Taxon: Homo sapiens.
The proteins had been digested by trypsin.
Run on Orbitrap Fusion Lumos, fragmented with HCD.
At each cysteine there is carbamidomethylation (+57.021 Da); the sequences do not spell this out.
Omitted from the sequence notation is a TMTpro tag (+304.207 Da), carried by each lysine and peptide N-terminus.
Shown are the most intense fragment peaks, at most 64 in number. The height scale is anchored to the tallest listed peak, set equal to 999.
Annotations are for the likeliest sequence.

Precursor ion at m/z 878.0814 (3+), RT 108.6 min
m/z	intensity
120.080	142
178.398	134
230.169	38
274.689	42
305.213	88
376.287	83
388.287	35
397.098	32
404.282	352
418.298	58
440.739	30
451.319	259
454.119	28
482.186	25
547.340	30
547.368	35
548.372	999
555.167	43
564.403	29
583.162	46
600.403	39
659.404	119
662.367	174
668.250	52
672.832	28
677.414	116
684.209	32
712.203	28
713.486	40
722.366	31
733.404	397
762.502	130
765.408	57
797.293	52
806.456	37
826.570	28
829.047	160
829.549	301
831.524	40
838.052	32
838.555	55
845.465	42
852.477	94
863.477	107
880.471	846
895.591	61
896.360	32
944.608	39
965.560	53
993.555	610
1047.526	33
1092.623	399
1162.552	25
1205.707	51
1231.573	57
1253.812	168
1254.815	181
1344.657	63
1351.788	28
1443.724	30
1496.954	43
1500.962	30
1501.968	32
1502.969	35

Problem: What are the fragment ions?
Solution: [(548.372, "y2"), (880.471, "b5"), (993.555, "b6"), (1092.623, "b7"), (733.404, "b4"), (451.319, "y1"), (662.367, "b3"), (120.080, "Imm-F"), (659.404, "y3-H2O"), (677.414, "y3"), (863.477, "y5"), (852.477, "a5"), (305.213, "intact tag"), (418.298, "b1"), (965.560, "a6"), (1205.707, "b8"), (274.689, "y2^2"), (845.465, "y5-H2O"), (806.456, "y4"), (1047.526, "y7-H3PO4"), (547.340, "b2"), (1162.552, "y8-H3PO4")]

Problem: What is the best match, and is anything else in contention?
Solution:
- LEDAFIVIS[Phospho]DS[Phospho]DGEEPK	99%

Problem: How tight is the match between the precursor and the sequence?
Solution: The m/z should be 878.0824 in theory, so the error is -1.2 ppm.

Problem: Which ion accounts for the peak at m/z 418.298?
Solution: m/z: 418.298 | Ion: b1 | Description: the first residue (L), charge 1+